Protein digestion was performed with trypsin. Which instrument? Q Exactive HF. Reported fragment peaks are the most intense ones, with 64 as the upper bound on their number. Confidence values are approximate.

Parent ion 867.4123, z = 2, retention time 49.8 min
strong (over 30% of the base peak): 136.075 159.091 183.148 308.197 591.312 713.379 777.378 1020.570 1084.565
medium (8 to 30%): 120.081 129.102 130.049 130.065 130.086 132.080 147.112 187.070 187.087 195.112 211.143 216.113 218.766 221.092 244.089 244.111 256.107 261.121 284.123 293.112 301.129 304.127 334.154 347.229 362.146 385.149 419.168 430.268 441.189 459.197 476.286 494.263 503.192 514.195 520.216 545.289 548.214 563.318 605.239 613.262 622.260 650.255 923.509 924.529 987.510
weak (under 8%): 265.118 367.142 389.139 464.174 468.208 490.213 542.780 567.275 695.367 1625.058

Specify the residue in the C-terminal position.
That is lysine (K).

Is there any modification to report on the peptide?
Yes, it has oxidation on M13.

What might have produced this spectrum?
#1 GWGGEYPPIPADM(ox)TVK (confident, 99%)

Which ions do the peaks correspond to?
713.379 is y7-CH4SO | 1020.570 is y10-CH4SO | 777.378 is y7 | 159.091 is imm. W | 1084.565 is y10 | 136.075 is imm. Y | 591.312 is internal PPIPAD | 308.197 is internal PPI | 129.102 is y1-H2O | 216.113 is a2 | 284.123 is internal PAD | 147.112 is y1 | 987.510 is y9 | 494.263 is y4 | 622.260 is a6 | 347.229 is y3 | 650.255 is b6 | 244.111 is b2 | 130.086 is y1-NH3 | 476.286 is internal PPIPA | 301.129 is b3 | 545.289 is y5-CH4SO | 542.780 is y10²⁺

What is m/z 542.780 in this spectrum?
It is y10²⁺ at m/z 542.780: the last 10 residues (PPIPADMTVK), charge 2+.

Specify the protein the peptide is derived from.
Hydrophobin (ALT_5438, A0AAN4PK28, Aspergillus lentulus), residues 23 to 38.

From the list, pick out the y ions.
y1, y3, y4, y7, y9 and y10.

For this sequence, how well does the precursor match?
Taking 867.4138 as the calculated m/z, the error equals -1.7 ppm.